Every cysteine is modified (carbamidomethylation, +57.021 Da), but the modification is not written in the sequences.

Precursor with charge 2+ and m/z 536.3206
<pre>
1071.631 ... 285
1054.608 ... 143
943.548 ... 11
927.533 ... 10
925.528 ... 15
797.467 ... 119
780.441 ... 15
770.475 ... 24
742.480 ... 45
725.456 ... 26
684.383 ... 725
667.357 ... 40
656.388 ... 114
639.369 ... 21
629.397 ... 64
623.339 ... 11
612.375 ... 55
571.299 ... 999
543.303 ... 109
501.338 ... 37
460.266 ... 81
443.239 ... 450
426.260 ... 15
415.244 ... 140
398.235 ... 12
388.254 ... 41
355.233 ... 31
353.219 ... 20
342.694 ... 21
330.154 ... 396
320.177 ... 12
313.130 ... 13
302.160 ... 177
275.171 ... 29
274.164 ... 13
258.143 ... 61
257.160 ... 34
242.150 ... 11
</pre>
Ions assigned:
y2	275.171
y3	388.254
y4	501.338
y6	629.397
b4	443.239
b6	571.299
b7	684.383
b7^2	342.694
b8	797.467
b9	925.528
y2-H2O	257.160
y2-NH3	258.143
y6-NH3	612.375
b7-NH3	667.357
b8-NH3	780.441
a4	415.244
a6	543.303
a7	656.388
precursor	1071.631
int IQ	242.150
int LIQ	355.233
ID: QSARAGLIQK [0.90]
Modified residues: none | Chemical formula: C45H82N16O14 | Bonds covered: 5 of 9 | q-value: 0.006 | Protein: Uncharacterized protein C5orf47 (C5orf47, Q569G3) | Protein's organism: Homo sapiens | Observed mass: 1070.627 Da

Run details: Biological source: Homo sapiens. Tissue ground in liquid nitrogen, lysed in Triton X-100 buffer with protease inhibitors, acetone precipitated, trypsin digested, reduced and alkylated, desalted on Strata X SPE; Khib peptide enrichment for the modification analysis; timsTOF Pro LC-MS/MS. Cleaved with trypsin. Spectra from timsTOF Pro. Fragments with a clear isotope pattern were recalculated as singly charged ions.